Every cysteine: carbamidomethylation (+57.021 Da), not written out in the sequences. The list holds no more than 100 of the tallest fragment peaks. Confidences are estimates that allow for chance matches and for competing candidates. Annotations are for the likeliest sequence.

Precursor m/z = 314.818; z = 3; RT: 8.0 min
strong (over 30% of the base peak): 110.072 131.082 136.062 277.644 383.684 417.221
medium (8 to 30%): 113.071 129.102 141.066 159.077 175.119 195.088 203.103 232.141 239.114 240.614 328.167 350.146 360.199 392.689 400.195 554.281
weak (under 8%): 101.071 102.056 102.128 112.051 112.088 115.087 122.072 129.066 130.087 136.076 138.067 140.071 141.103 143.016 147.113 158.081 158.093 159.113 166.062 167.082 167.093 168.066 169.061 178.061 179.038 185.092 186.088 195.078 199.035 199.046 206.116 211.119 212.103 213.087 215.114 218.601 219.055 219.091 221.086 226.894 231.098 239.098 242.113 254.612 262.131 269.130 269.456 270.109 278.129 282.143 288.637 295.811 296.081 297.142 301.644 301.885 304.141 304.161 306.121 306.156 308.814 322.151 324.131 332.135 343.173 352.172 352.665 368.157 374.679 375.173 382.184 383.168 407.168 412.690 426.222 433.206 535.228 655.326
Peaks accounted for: immonium Q (101.071), immonium E (102.056), immonium H (110.072), immonium R-NH3 (112.088), a2 (131.082), b2-H2O (141.066), y1-NH3 (158.093), b2 (159.077), internal HG-CO (167.093), y1 (175.119), internal GQ (186.088), internal HG (195.088), internal TE-CO (203.103), internal TH-CO (211.119), internal TE-H2O (213.087), y2-NH3 (215.114), internal TE (231.098), y2 (232.141), internal TH (239.114), b5-H2O++ (254.612), y7+++ (262.131), y5-NH3++ (269.130), b3-H2O (270.109), y5++ (277.644), y8+++ (295.811), precursor-H2O+++ (308.814), y6++ (328.167), y3-NH3 (343.173), internal ETH-H2O (350.146), y3 (360.199), internal ETH (368.157), y7-H2O++ (383.684), y7++ (392.689), y4-NH3 (400.195), y4 (417.221), y5 (554.281), y6 (655.326)
Plausible peptides:
  GTETHGQGR, probability 0.99
Modifications: none
Calculated monoisotopic mass: 941.4315 Da
Explained intensity: 66%
Bond coverage: 8 of 8
Taxon: Homo sapiens
Measured neutral mass: 941.432 Da

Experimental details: The sample was prepared from Homo sapiens. The protein sample was treated with trypsin for digestion. Fragmentation type: HCD.